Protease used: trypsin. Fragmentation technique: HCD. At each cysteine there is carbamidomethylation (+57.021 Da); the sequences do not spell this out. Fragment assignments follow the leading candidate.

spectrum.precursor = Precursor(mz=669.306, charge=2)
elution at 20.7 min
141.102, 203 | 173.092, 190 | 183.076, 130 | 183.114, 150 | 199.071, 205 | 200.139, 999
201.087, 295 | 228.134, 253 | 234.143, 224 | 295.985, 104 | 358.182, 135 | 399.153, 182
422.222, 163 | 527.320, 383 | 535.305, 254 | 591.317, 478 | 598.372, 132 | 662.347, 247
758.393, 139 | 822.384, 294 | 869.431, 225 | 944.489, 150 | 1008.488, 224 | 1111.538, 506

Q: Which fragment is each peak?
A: 234.143 (y2) | 591.317 (y5) | 662.347 (y6) | 822.384 (y7) | 1008.488 (y9) | 201.087 (b2) | 527.320 (y5-64) | 944.489 (y9-64) | 183.076 (b2-18) | 399.153 (b4-18) | 173.092 (a2) | 358.182 (int. PIM(ox))

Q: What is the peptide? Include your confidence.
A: EAESVCAPIM(ox)SK - 99%

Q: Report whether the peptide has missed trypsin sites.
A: It has none.

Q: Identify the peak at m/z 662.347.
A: Assignment for m/z 662.347: y6, i.e. the last 6 residues (APIMSK), charge 1+.

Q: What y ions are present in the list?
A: y2, y5, y6, y7 and y9.

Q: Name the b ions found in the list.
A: b2.